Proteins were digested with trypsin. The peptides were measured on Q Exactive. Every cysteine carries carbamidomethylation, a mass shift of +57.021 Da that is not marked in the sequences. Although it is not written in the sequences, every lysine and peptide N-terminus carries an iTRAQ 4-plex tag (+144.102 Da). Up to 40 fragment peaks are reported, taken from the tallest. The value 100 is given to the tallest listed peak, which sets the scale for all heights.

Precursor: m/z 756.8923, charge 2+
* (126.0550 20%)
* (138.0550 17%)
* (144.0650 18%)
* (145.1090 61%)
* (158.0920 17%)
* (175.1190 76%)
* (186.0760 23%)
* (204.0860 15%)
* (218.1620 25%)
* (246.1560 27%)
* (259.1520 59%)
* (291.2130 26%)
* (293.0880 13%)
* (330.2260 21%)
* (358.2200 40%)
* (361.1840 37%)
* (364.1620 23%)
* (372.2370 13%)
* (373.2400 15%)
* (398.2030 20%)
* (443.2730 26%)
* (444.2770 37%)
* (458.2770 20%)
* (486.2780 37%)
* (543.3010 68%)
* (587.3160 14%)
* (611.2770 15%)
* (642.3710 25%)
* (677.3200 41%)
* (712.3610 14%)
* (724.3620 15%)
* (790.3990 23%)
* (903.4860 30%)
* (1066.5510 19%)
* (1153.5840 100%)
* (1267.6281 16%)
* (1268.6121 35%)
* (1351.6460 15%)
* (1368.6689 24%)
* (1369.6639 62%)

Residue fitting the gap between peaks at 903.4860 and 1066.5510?
The peaks are 163.0650 apart, matching tyrosine (Y) with residue mass 163.0633.

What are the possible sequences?
TNSYLLSTNAER
Assignment confidence: very high, 99%

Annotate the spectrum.
whole tag = 145.1090, y1-NH3 = 158.0920, y1 = 175.1190, a1 = 218.1620, b1 = 246.1560, y6 = 677.3200, y7 = 790.3990, y8 = 903.4860, y9 = 1066.5510, y10 = 1153.5840, y11 = 1267.6281

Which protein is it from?
Tektin-2 (Tekt2, Q922G7), residues 19 to 30.

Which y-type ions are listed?
y1, y6, y7, y8, y9, y10 and y11.

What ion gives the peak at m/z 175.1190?
Peak at m/z 175.1190, assigned y1: the last residue (R), charge 1+.